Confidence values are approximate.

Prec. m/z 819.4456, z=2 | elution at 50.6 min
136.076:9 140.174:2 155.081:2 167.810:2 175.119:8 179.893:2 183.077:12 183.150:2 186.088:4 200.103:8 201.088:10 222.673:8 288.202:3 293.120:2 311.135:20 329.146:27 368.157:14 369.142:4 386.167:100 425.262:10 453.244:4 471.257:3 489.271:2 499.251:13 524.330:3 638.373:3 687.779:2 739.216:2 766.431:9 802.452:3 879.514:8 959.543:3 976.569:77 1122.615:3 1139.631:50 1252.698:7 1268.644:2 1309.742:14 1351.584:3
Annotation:
175.119  y1 +R
288.202  y2 +I
425.262  y3 +H
524.330  y4 +V
638.373  y5 +N
766.431  y6 +Q
879.514  y7 +L
976.569  y8 +P
1139.631  y9 +Y
1309.742  y11 +GI
201.088  b2 +[Formyl]-AT
329.146  b3 +Q
386.167  b4 +G
499.251  b5 +I
959.543  y8-NH3
183.077  b2-H2O
311.135  b3-H2O
368.157  b4-H2O
369.142  b4-NH3
471.257  a5
186.088  int(QG)
453.244  int(PLQN)
136.076  Imm-Y
Candidate sequences:
  [Formyl]-ATQGIYPLQNVHIR - good, 90%
Mods: formylation on the N-terminus
Explained intensity: 89%
Bond coverage: 12 of 13
Precursor neutral mass: 1636.877 Da
Order taken from the database: A1-T2

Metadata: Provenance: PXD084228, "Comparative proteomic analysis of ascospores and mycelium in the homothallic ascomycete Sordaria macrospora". Species sampled: Sordaria macrospora. Conditions of this sample: genotype: wild type; medium: SWG medium. Proteins were proteolysed with trypsin. The peptide ions were fragmented by HCD; the mass spectrometer was Q Exactive HF.